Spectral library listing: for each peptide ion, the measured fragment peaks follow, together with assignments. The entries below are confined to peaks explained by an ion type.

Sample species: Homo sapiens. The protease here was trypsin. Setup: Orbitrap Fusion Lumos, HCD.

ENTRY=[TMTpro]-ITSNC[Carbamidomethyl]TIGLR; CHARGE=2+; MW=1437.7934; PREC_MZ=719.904
idx	m/z	RelativeIntensity (%)	Annotation
1	1151.604	23.8	b8
2	1094.583	14.4	b7
3	1021.509	100.0	y9
4	981.499	33.4	b6
5	963.488	10.0	b6-H2O
6	920.460	25.6	y8
7	880.452	14.5	b5
8	833.428	9.6	y7
9	816.403	9.3	y7-NH3
10	711.392	8.2	precursor-NH3^2
11	710.900	20.2	precursor-H2O^2
12	559.357	7.1	y5
13	519.347	17.8	b2
14	458.309	12.8	y4
15	418.299	54.2	b1
16	390.304	28.2	a1
17	345.225	12.7	y3
18	328.198	15.6	y3-NH3
19	305.215	27.6	cleaved tag
20	175.119	45.8	y1
21	158.093	11.1	y1-NH3
Estimated probability: 0.99

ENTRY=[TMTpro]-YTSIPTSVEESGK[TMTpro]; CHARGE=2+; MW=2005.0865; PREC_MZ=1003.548
idx	m/z	RelativeIntensity (%)	Annotation
1	1538.819	15.5	y12
2	1237.659	100.0	y9
3	1039.560	9.6	y7
4	994.540	8.7	precursor-H2O^2
5	853.459	17.3	y5
6	769.441	49.3	b4
7	751.430	17.8	b4-H2O
8	741.447	22.0	a4
9	656.357	49.3	b3
10	638.349	10.2	b3-H2O
11	595.376	12.6	y3
12	569.326	19.3	b2
13	508.342	10.6	y2
14	468.279	17.6	b1
15	451.320	10.6	y1
16	440.284	7.5	a1
17	305.215	16.3	cleaved tag
Estimated probability: 0.99